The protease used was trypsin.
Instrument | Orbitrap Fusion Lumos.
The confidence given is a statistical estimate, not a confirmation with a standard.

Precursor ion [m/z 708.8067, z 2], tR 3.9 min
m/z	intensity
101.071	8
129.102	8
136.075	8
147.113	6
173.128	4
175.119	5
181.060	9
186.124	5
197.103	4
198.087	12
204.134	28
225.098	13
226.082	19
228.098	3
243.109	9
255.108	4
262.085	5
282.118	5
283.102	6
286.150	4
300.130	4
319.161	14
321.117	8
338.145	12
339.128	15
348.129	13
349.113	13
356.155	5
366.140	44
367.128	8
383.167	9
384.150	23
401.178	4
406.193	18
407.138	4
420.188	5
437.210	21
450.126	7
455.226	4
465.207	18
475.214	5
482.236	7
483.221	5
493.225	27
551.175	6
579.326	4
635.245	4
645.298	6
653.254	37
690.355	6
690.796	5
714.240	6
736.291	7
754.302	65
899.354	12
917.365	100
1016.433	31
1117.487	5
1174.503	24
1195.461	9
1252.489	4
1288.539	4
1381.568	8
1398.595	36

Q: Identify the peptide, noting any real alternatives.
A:
#1 QNGTVYTC(+57.02)SSDGK - confident

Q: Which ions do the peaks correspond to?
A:
| m/z | ion |
|---|---|
| 147.113 | y1 |
| 204.134 | y2 |
| 319.161 | y3 |
| 406.193 | y4 |
| 493.225 | y5 |
| 653.254 | y6 |
| 754.302 | y7 |
| 917.365 | y8 |
| 1016.433 | y9 |
| 1117.487 | y10 |
| 1174.503 | y11 |
| 1288.539 | y12 |
| 243.109 | b2 |
| 300.130 | b3 |
| 401.178 | b4 |
| 129.102 | y1-18 |
| 186.124 | y2-18 |
| 475.214 | y5-18 |
| 635.245 | y6-18 |
| 736.291 | y7-18 |
| 899.354 | y8-18 |
| 225.098 | b2-18 |
| 226.082 | b2-17 |
| 282.118 | b3-18 |
| 283.102 | b3-17 |
| 383.167 | b4-18 |
| 384.150 | b4-17 |
| 482.236 | b5-18 |
| 483.221 | b5-17 |
| 645.298 | b6-18 |
| 1195.461 | b11-18 |
| 1252.489 | b12-18 |
| 101.071 | a1 |
| 262.085 | internal-TC(+57.02) |
| 450.126 | internal-C(+57.02)SSD |
| 136.075 | Imm-Y |

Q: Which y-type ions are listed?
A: y1, y2, y3, y4, y5, y6, y7, y8, y9, y10, y11 and y12.

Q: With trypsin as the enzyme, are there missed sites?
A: No missed cleavages.

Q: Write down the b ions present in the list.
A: b2, b3 and b4.

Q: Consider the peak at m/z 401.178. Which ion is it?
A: That peak, m/z 401.178, is b4: the first 4 residues (QNGT), charge 1+.